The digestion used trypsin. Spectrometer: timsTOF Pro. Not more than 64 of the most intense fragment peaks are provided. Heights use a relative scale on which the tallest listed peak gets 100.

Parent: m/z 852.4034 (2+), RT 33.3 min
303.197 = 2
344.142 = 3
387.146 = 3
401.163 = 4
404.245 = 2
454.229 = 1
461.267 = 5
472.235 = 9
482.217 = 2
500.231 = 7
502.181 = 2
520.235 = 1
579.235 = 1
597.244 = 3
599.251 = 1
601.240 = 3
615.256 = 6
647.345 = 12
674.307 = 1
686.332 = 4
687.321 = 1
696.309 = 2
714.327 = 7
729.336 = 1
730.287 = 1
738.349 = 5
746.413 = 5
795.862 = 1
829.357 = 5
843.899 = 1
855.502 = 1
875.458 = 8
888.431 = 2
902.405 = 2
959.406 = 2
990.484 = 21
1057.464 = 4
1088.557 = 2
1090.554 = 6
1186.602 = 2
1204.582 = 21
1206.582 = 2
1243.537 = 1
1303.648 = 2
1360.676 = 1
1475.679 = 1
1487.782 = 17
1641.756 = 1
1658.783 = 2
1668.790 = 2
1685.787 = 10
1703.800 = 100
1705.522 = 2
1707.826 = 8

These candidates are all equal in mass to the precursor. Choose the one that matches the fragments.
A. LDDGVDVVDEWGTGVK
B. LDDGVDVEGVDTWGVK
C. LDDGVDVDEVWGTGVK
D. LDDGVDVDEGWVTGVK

Result: C, LDDGVDVDEVWGTGVK. Matched b and y ions stand at 18 for A, 13 for B, 21 for C and 17 for D.

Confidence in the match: 0.99
Fragment matches: 1703.800 (precursor), 1204.582 (y11), 990.484 (y9), 647.345 (y6), 472.235 (a5), 875.458 (y8), 500.231 (b5), 714.327 (b7), 615.256 (b6), 746.413 (y7), 461.267 (y5), 738.349 (y14^2+), 829.357 (b8), 401.163 (b4), 1057.464 (b10), 686.332 (a7), 387.146 (internal-DDGV), 344.142 (b3), 597.244 (b6-H2O), 404.245 (y4), 303.197 (y3), 696.309 (b7-H2O), 482.217 (b5-H2O), 1303.648 (y12), 1243.537 (b11), 843.899 (precursor-NH3^2+), 1360.676 (y13), 795.862 (y15^2+), 1475.679 (y14), 729.336 (y14-H2O^2+)